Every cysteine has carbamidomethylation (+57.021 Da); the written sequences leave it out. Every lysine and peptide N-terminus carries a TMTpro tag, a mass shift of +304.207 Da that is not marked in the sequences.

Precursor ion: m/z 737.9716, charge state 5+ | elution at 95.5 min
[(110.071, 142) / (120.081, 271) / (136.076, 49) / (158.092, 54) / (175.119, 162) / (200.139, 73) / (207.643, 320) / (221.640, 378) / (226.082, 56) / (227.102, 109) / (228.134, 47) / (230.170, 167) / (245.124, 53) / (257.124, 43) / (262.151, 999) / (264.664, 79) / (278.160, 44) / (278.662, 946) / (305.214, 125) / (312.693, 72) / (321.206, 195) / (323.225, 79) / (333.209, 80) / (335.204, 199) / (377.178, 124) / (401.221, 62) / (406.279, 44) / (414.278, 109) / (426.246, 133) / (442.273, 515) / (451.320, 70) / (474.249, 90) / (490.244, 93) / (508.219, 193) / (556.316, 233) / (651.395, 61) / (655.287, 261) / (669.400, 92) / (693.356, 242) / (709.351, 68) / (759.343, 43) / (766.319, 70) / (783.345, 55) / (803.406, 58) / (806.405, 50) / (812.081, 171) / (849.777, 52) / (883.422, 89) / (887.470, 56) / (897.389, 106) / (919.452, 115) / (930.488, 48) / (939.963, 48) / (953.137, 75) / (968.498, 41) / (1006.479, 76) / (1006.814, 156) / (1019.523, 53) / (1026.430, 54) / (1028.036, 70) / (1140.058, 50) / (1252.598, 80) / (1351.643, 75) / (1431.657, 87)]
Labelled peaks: 175.119 [y1 +R] | 262.151 [y2 +S] | 377.178 [y3 +D] | 508.219 [y4 +M] | 655.287 [y5 +F] | 783.345 [y6 +Q] | 897.389 [y7 +N] | 1026.430 [y8 +E] | 1252.598 [y10 +IL] | 883.422 [y14++] | 953.137 [y21+++] | 1006.479 [y22+++ +C] | 442.273 [b1 +H] | 221.640 [b1++] | 556.316 [b2 +N] | 278.662 [b2++] | 669.400 [b3 +L] | 335.204 [b3++] | 812.081 [b15+++] | 849.777 [b16+++ +I] | 887.470 [b17+++ +L] | 930.488 [b18+++ +E] | 968.498 [b19+++ +N] | 158.092 [y1-NH3] | 245.124 [y2-NH3] | 766.319 [y6-NH3] | 651.395 [b3-H2O] | 414.278 [a1] | 200.139 [NL-CO internal] | 228.134 [NL internal] | 110.071 [immonium H] | 120.081 [immonium F] | 305.214 [intact tag] | 1006.814 [y22+++ isotope]
Call: HNLCGESEKEQIREDILENQFMDSR
Estimated confidence: 0.99
Modifications: only the fixed ones
Chemical formula: C142[13C]14H251N41[15N]4O53S2
Calculated monoisotopic mass: 3684.8121 Da
Intensity explained: 69%
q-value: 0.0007
From protein: Glutathione S-transferase Mu 2 (GSTM2, P28161)
Residues: 84-108
Measured neutral mass: 3684.822 Da
Stretches of unproven order: G5-Q11, I12-D15

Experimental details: In terms of species, the sample is from Homo sapiens. Digestion was done with trypsin. Fragmentation by HCD; spectra measured on Orbitrap Exploris 480.